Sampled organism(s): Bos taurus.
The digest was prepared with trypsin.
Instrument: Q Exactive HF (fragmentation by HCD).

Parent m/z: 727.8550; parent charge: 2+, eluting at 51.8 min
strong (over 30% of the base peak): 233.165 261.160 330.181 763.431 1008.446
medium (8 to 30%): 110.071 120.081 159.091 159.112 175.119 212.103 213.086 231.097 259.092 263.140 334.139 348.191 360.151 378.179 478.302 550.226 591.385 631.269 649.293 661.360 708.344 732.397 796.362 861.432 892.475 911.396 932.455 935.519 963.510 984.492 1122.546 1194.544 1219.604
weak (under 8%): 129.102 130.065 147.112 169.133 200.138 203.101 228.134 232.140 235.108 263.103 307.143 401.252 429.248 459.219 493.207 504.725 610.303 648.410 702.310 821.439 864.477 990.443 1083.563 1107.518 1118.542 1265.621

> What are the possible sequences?
LFSVPDFVGDAC(cam)K [secure]

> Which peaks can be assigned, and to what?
{"147.112": "y1", "307.143": "y2", "378.179": "y3", "493.207": "y4", "550.226": "y5", "649.293": "y6", "796.362": "y7", "911.396": "y8", "1008.446": "y9", "504.725": "y9++", "1107.518": "y10", "1194.544": "y11", "261.160": "b2", "348.191": "b3", "129.102": "y1-H2O", "990.443": "y9-H2O", "330.181": "b3-H2O", "429.248": "b4-H2O", "233.165": "a2", "213.086": "internal PD", "235.108": "internal FS", "263.103": "internal DF", "631.269": "internal PDFVGD", "120.081": "F immonium"}

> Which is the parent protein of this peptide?
Major vault protein (MVP, Q3SYU9), residues 561 to 573.

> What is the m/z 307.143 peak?
The peak at m/z 307.143 is y2: the last 2 residues (CK), charge 1+.